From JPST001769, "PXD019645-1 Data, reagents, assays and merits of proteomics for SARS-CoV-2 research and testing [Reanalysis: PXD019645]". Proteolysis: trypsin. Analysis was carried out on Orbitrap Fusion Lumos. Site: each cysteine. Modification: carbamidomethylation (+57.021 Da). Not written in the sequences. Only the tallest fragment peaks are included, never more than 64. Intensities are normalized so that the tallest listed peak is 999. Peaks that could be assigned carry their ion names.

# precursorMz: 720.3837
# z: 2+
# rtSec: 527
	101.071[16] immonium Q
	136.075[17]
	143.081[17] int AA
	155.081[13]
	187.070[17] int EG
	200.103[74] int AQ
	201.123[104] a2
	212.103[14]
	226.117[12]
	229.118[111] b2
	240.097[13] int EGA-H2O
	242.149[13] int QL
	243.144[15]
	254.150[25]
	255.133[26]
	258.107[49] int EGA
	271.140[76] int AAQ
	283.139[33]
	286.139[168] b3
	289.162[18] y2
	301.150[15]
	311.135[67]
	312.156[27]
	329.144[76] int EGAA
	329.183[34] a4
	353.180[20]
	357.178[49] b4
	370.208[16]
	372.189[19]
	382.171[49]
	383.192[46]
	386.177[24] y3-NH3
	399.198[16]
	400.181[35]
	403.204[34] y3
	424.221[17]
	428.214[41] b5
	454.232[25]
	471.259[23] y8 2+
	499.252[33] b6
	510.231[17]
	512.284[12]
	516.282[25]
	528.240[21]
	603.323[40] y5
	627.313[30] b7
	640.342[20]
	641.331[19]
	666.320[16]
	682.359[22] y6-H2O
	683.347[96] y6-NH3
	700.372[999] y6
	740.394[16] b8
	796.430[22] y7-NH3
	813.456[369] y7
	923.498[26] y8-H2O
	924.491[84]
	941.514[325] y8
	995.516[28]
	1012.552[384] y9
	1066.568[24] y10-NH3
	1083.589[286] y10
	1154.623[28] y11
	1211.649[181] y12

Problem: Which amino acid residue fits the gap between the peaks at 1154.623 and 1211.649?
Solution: The gap is 57.026, which matches glycine (G), residue mass 57.021.

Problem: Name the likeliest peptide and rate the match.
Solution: {"VEGAAAQLPSLNNR": "high, 99%"}

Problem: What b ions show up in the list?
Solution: b2, b3, b4, b5, b6, b7 and b8.